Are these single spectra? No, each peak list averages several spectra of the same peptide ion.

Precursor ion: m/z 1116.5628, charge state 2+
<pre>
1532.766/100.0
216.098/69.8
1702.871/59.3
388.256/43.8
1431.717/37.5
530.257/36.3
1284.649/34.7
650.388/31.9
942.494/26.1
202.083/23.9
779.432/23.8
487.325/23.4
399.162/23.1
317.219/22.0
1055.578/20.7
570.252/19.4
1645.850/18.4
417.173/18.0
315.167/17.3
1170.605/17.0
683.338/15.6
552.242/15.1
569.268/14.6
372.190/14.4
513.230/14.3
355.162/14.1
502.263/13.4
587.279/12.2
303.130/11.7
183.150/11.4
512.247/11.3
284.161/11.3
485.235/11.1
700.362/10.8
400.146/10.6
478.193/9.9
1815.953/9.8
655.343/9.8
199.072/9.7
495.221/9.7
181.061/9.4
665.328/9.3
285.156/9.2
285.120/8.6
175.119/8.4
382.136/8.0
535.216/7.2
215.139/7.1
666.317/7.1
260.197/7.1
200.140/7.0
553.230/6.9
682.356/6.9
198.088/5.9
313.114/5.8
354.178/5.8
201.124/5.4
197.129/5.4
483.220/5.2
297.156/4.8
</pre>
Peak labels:
y2: 260.197
y3: 317.219
y4: 388.256
y5: 487.325
y6: 650.388
y7: 779.432
y8: 942.494
y9: 1055.578
y10: 1170.605
y11: 1284.649
y12: 1431.717
y13: 1532.766
y14: 1645.850
y15: 1702.871
y16: 1815.953
b2: 216.098
b3: 303.130
b4: 417.173
b5: 530.257
b6: 587.279
b7: 700.362
b2-H2O: 198.088
b2-NH3: 199.072
b3-H2O: 285.120
b4-H2O: 399.162
b4-NH3: 400.146
b5-H2O: 512.247
b5-NH3: 513.230
b6-H2O: 569.268
b6-NH3: 570.252
b7-H2O: 682.356
b7-NH3: 683.338
a5: 502.263
internal IT-H2O: 197.129
internal SN: 202.083
internal IT: 215.139
internal NLG: 285.156
internal SNL-H2O: 297.156
internal SNL: 315.167
internal SNLG: 372.190
internal TFND: 478.193
Leading candidate: SQSNLGITFNDLYEYVAGLK
Confidence: confident, 99%
Monoisotopic mass: 2231.1110 Da | Share of listed intensity explained: 84% | Cleavages seen: 17 of 19 | Species: Escherichia coli | Order not fixed by the main ion series: S1-Q2, L19-K20

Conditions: Organism of origin: Escherichia coli. How were the ions fragmented? By HCD.